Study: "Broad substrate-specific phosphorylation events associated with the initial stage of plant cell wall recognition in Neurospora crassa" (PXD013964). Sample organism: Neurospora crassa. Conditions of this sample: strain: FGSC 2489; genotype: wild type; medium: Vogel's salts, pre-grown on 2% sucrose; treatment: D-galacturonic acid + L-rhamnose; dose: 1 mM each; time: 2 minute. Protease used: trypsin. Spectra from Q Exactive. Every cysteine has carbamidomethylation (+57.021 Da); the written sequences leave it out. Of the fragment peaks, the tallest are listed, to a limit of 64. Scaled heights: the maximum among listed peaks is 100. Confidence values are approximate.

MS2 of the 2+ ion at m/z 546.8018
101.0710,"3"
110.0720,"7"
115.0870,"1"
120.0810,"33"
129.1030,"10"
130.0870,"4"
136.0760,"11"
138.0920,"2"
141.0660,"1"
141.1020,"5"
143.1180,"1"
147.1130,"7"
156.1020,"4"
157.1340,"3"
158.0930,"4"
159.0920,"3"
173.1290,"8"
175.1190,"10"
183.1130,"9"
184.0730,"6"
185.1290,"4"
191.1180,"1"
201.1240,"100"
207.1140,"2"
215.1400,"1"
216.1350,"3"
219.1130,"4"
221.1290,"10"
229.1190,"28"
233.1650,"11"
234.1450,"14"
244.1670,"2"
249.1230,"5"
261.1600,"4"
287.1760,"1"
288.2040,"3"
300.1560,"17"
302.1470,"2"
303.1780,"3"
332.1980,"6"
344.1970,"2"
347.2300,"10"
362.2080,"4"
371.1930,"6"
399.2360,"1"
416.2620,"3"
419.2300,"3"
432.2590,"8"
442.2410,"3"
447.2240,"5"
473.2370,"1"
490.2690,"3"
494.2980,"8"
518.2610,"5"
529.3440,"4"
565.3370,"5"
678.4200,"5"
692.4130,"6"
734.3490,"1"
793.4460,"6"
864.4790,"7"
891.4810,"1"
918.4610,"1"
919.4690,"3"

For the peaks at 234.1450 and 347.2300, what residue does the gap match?
The interval measures 113.0850 and matches leucine or isoleucine (L/I), residue mass 113.0841.

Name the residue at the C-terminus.
Lysine, written K.

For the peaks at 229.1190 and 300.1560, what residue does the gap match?
The interval measures 71.0370 and matches alanine (A), residue mass 71.0371.

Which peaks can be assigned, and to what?
120.0810 [immonium F], 129.1030 [y1-18], 130.0870 [y1-17], 147.1130 [y1], 157.1340 [int(LA-28)], 185.1290 [int(LA)], 191.1180 [int(AF-28)], 201.1240 [a2], 216.1350 [y2-18], 219.1130 [int(AF)], 229.1190 [b2], 233.1650 [int(FL-28)], 234.1450 [y2], 261.1600 [int(FL)], 300.1560 [b3], 332.1980 [int(LAF)], 347.2300 [y3], 371.1930 [int(ADLA)], 419.2300 [int(AFLS)], 447.2240 [int(DLAF)], 494.2980 [y4], 565.3370 [y5], 678.4200 [y6], 793.4460 [y7], 864.4790 [y8]

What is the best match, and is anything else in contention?
- DLADLAFLSK 99%

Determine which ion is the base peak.
That peak, m/z 201.1240, is a2: the first 2 residues (DL), charge 1+, minus CO.

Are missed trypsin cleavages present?
None were missed.

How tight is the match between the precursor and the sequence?
The error is +2.5 ppm relative to the theoretical m/z of 546.8004.